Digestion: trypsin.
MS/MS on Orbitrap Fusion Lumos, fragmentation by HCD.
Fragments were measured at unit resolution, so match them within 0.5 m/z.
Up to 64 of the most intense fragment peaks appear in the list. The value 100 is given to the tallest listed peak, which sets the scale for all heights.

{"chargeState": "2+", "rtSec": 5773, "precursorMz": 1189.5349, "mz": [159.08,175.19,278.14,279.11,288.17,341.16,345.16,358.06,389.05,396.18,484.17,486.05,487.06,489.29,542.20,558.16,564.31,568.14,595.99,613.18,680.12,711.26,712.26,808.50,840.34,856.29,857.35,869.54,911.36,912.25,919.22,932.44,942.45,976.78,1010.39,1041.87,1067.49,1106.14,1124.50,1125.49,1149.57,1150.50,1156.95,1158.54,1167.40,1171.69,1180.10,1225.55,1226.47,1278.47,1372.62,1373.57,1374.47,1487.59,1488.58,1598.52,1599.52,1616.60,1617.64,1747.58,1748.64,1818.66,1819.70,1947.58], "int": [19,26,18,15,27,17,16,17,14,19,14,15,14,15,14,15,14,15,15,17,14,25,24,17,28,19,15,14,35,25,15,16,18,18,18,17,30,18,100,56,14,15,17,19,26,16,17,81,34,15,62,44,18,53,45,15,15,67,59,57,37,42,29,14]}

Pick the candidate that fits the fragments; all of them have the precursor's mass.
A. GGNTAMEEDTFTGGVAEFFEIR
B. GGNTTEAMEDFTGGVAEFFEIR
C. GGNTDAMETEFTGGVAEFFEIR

Option B, GGNTTEAMEDFTGGVAEFFEIR. Series b and y, matched ions: 12 for A, 18 for B and 12 for C.

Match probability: 99%
Peak assignments: y1 = 175.19, y2 = 288.17, y4 = 564.31, y5 = 711.26, y6 = 840.34, y7 = 911.36, y8 = 1010.39, y9 = 1067.49, y10 = 1124.50, y11 = 1225.55, y12 = 1372.62, y13 = 1487.59, y14 = 1616.60, y15 = 1747.58, y16 = 1818.66, b6-H2O = 542.20, b7-H2O = 613.18, y7 iso1 = 912.25, y10 iso1 = 1125.49, y11 iso1 = 1226.47, y12 iso1 = 1373.57, y13 iso1 = 1488.58, y14 iso1 = 1617.64, y15 iso1 = 1748.64, y16 iso1 = 1819.70